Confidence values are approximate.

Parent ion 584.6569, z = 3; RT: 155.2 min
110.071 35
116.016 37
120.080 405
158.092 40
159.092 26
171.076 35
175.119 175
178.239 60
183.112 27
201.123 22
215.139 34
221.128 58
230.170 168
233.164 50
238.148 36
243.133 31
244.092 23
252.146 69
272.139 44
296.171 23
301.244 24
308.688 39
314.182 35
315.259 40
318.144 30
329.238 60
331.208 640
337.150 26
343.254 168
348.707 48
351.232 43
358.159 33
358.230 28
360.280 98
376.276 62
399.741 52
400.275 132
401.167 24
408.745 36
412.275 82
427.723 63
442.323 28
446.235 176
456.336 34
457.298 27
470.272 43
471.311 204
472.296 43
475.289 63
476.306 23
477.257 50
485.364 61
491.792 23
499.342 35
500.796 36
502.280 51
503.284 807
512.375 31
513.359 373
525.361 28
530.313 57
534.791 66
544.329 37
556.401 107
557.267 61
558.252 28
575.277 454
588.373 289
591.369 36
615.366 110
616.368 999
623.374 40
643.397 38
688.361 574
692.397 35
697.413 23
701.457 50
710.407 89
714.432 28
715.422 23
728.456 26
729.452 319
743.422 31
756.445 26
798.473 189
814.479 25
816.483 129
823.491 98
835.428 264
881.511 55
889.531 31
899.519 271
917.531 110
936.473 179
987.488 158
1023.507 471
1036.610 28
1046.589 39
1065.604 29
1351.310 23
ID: [TMT6plex]-LC[Carbamidomethyl]LISTFLEDGVR - 99%
PTMs: a TMT 6/10/11-plex tag on the N-terminus and carbamidomethylation on C2
Calculated mass: 1750.9490 Da
Explained intensity: 67%
Cleavages seen: 11 of 12
Source protein: Surfeit locus protein 4 (SURF4, A0ABI7VTG1)
Protein's organism: Felis catus
Measured neutral mass: 1750.949 Da
Stretches of unproven order: G11-V12
Annotation: 120.080 = imm F, 158.092 = y1-17, 175.119 = y1, 183.112 = int. IS-18, 201.123 = int. IS, 215.139 = int. LE-28, 230.170 = tag ion, 243.133 = int. LE, 314.182 = y3-17, 315.259 = a1, 331.208 = y3, 343.254 = b1, 358.159 = int. LED, 401.167 = int. EDGV, 446.235 = y4, 475.289 = a2, 503.284 = b2, 557.267 = y5-18, 558.252 = y5-17, 575.277 = y5, 588.373 = a3, 616.368 = b3, 688.361 = y6, 701.457 = a4, 729.452 = b4, 798.473 = b5-18, 816.483 = b5, 835.428 = y7, 889.531 = a6, 899.519 = b6-18, 917.531 = b6, 936.473 = y8, 1023.507 = y9, 1046.589 = b7-18

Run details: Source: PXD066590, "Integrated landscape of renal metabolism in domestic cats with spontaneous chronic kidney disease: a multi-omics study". Material from Felis catus was analysed. Experimental condition: material: kidney medulla. The enzyme used for digestion was trypsin. Note that the instrument was Orbitrap Fusion Lumos.